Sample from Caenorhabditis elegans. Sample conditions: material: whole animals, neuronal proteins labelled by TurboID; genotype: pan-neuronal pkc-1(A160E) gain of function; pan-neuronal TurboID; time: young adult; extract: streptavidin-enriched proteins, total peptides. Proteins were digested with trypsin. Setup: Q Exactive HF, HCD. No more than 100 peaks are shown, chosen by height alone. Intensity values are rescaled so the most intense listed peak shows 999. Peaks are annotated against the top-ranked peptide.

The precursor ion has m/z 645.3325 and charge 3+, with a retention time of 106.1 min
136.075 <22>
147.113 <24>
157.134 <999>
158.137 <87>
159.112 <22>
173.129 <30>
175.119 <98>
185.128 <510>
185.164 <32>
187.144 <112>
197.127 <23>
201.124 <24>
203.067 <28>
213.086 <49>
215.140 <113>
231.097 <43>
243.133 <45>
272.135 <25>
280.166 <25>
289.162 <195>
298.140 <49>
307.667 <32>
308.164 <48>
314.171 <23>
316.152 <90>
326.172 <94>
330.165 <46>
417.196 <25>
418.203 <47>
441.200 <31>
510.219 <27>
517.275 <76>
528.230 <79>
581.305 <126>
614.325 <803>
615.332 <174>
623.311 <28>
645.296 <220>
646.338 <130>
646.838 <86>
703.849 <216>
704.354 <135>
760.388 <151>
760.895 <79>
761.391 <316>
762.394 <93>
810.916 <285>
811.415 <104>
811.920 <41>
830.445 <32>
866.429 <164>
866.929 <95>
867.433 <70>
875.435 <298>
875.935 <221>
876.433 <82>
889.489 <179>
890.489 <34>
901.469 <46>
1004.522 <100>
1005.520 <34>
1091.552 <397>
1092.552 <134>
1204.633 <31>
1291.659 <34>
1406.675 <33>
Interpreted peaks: a2 157.134; y5 614.325; b2 185.128; y9 1091.552; y6 761.391; y15^2 875.435; y14^2 810.916; y15^2 M+1 875.935; y12^2 703.849; y2 289.162; y7 889.489; y5 M+1 615.332; y15-H2O^2 866.429; y13^2 760.388; y12^2 M+1 704.354; y9 M+1 1092.552; TL internal 215.140; TL-CO internal 187.144; y14^2 M+1 811.415; y8 1004.522; y1 175.119; y15-H2O^2 M+1 866.929; PVE internal 326.172; y6 M+1 762.394; LDS internal 316.152; a2 M+1 158.137; y15^2 M+2 876.433; y13^2 M+1 760.895; y4 517.275; y15-H2O^2 M+2 867.433; ET-H2O internal 213.086; LDS-H2O internal 298.140; y3 418.203; TLD internal 330.165; LE internal 243.133; ET internal 231.097; y14^2 M+2 811.920; y7 M+1 890.489; y8 M+1 1005.520; y11 1291.659; y5^2 307.667; y10 1204.633; SI-CO internal 173.129; DS internal 203.067; TLDS internal 417.196; y2-NH3 272.135; SI internal 201.124; PV internal 197.127; b3 314.171
Matches:
* ALETLDSISDKFPVENR - 0.99
Calculated mass: 1932.9793 Da | Mass error: -1.9 ppm | Backbone bonds with an ion: 15 of 16 | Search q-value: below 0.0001 | Source protein: T-complex protein 1 subunit epsilon (cct-5, P47209) | Protein positions: 145-161 | Order not fixed by the main ion series: A1-L2